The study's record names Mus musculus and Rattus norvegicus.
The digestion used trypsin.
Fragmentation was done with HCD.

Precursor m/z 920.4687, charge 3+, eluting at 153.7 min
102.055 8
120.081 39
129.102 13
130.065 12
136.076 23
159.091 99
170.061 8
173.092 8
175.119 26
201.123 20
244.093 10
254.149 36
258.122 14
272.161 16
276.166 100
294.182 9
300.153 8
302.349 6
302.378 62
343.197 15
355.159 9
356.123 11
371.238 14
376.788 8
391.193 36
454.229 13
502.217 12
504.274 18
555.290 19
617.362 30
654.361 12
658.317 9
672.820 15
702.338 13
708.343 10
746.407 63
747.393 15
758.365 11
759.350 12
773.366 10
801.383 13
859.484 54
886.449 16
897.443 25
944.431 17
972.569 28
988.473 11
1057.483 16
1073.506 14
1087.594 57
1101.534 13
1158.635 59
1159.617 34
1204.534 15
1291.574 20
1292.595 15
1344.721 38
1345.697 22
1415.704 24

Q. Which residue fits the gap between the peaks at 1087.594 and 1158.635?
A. The separation is 71.041, consistent with alanine (A) at residue mass 71.037.

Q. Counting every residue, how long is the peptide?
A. 24 residues long.

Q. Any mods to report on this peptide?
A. No, there is none to report.

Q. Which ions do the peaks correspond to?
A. {"175.119": "y1 +R", "276.166": "y2 +T", "391.193": "y3 +D", "504.274": "y4 +L", "617.362": "y5 +L", "746.407": "y6 +E", "859.484": "y7 +L", "972.569": "y8 +L", "1087.594": "y9 +D", "1158.635": "y10 +A", "1344.721": "y11 +W", "886.449": "y15++", "173.092": "b2 +AT", "272.161": "b3 +V", "343.197": "b4 +A", "658.317": "b6 +EW", "988.473": "b9 +KDS", "672.820": "b12++ +LNE", "708.343": "b13++ +A", "801.383": "b14++ +W", "254.149": "b3-H2O", "454.229": "b5-H2O", "201.123": "internal-TV", "244.093": "internal-NE", "258.122": "internal-AW", "300.153": "internal-VAE", "102.055": "immonium E", "159.091": "immonium W"}

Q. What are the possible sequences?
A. ATVAEWKDSLNEAWADLLELLDTR 0.99

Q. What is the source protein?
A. Spectrin beta chain, non-erythrocytic 2 (Sptbn2, Q9QWN8, Rattus norvegicus), residues 1770 to 1793 (shared; other genes: 1).